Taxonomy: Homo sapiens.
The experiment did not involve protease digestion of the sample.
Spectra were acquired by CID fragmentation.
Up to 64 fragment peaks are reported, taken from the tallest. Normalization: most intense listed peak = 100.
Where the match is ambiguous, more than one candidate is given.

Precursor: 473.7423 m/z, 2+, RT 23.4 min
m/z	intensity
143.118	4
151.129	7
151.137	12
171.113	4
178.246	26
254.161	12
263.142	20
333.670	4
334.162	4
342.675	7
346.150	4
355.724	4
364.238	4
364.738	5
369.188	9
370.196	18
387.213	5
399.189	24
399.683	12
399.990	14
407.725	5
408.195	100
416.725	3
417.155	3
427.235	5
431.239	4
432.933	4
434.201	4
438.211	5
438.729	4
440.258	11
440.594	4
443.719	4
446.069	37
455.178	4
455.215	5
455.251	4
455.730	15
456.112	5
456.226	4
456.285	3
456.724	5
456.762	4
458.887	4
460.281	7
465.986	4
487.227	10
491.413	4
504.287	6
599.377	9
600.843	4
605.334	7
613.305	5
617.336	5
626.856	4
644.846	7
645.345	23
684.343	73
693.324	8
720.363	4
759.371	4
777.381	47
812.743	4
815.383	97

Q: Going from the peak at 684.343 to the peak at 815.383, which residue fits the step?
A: Subtraction gives 131.040, which matches the residue mass of methionine (M) (131.040).

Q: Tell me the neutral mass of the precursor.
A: 945.470 Da, the result of (m/z minus 1.00728) times 2.

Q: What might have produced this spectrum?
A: RPNGTSAML
Estimated probability: 98%

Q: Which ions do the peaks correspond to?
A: b2 254.161, y2 263.142, b7-H2O++ 333.670, b7-NH3++ 334.162, b7++ 342.675, b8-H2O++ 399.189, b8-NH3++ 399.683, b8++ 408.195, b6 613.305, b7 684.343, y7 693.324, b8 815.383

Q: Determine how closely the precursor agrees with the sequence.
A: Calculated m/z: 473.7424; error: -0.2 ppm.

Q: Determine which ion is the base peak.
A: m/z 408.195 is labelled b8++, which refers to the first 8 residues (RPNGTSAM), charge 2+.